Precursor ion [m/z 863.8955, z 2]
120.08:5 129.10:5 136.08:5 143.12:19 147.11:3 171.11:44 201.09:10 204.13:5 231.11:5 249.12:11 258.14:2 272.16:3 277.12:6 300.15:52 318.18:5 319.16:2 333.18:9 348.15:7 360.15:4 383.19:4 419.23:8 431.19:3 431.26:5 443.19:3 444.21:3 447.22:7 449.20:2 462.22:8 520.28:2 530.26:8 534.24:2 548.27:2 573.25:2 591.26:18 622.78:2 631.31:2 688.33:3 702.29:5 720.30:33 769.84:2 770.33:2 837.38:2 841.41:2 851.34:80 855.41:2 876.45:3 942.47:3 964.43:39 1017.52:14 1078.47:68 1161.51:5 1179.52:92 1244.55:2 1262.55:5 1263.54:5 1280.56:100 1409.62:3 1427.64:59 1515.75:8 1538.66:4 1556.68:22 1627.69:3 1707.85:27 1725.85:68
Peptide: VAEFTTNLMEEEE(cam)K
Confidence: 0.55
Lower-ranked matches: VAEFTTNLMEEE(cam)EK (confidence 0.20)
Localization is not certain.
Observed mass: 1725.776 Da
Fragment annotation under the best match:
mz,ion
147.11,y1
333.18,y2
462.22,y3
591.26,y4
720.30,y5
851.34,y6
964.43,y7
1078.47,y8
1179.52,y9
1280.56,y10
1427.64,y11
1556.68,y12
171.11,b2
300.15,b3
447.22,b4
548.27,b5
876.45,b8
129.10,y1-H2O
444.21,y3-H2O
573.25,y4-H2O
702.29,y5-H2O
1161.51,y9-H2O
1262.55,y10-H2O
1263.54,y10-NH3
1409.62,y11-H2O
1538.66,y12-H2O
769.84,y12-H2O++
770.33,y12-NH3++
530.26,b5-H2O
631.31,b6-H2O
143.12,a2
272.16,a3
419.23,a4
520.28,a5
201.09,internal AE
231.11,internal FT-H2O
249.12,internal FT
277.12,internal EF
348.15,internal AEF
449.20,internal AEFT
120.08,imm. F

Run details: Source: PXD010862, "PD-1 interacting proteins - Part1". This sample is of Mus musculus origin. Sample details: material: CD4+ effector T cells; extract: Strep-Tactin affinity purification of PD-1 complexes. Proteins were subjected to digestion with trypsin. The instrument was Orbitrap Fusion Lumos. Where isotope peaks gave a fragment's charge, it was converted to its singly charged m/z.